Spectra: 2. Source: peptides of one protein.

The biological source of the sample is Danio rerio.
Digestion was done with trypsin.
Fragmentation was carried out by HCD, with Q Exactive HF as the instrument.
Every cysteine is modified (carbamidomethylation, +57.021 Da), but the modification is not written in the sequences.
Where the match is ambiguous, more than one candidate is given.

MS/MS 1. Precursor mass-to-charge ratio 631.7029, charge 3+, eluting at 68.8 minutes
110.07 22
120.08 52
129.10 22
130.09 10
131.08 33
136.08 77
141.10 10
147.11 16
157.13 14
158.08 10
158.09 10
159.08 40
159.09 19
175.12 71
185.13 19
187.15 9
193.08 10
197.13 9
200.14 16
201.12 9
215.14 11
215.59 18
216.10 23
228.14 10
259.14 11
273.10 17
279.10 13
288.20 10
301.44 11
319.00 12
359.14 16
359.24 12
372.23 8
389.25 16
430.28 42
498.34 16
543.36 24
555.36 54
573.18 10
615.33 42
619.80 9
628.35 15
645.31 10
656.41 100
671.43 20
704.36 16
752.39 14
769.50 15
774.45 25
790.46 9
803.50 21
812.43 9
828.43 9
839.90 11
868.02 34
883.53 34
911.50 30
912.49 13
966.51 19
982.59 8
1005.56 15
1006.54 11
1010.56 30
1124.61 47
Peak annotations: y(1) +R = 175.12; y(2) +I = 288.20; y(4) +PL = 498.34; y(5) +G = 555.36; y(6) +T = 656.41; y(7) +I = 769.50; y(8) +N = 883.53; y(15)++ = 803.50; y(16)++ +E = 868.02; b(2) +SA = 159.08; b(6) = 628.35; b(8) +PS = 812.43; b(9) +V = 911.50; b(10) +V = 1010.56; b(11) +N = 1124.61; y(1)-NH3 = 158.09; a(2) = 131.08; internal AL-CO = 157.13; internal AL = 185.13; internal IT-CO = 187.15; internal IT-H2O = 197.13; internal NI-CO = 200.14; internal IT = 215.14; internal NI = 228.14
Candidate sequences:
1. SAEALRPSVVNITGPLIR: near certain

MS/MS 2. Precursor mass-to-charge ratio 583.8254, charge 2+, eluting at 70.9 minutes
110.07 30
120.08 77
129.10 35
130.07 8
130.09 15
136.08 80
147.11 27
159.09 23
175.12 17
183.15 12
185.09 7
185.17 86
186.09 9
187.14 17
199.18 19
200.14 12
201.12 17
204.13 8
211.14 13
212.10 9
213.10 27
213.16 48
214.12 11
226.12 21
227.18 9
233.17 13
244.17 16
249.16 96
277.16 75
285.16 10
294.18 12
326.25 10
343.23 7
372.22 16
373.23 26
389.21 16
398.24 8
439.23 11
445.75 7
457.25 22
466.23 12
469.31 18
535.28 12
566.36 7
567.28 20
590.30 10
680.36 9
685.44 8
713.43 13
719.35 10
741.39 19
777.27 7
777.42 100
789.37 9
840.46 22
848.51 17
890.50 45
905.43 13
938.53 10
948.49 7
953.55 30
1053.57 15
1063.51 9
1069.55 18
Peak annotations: y(1) +K = 147.11; y(4) +FGD = 466.23; y(5) +T = 567.28; y(6) +L = 680.36; y(7) +P = 777.42; y(7)++ = 389.21; y(8) +L = 890.50; y(8)++ = 445.75; y(9) +Y = 1053.57; b(2) +IY = 277.16; y(1)-H2O = 129.10; y(1)-NH3 = 130.09; b(3)-H2O = 372.22; a(2) = 249.16; internal LP-CO = 183.15; internal LP = 211.14; immonium F = 120.08; immonium Y = 136.08
Candidate sequences:
1. IYLPLTFGDK: near certain

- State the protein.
  Stalled ribosome sensor GCN1 (gcn1, A0AC58G8S1).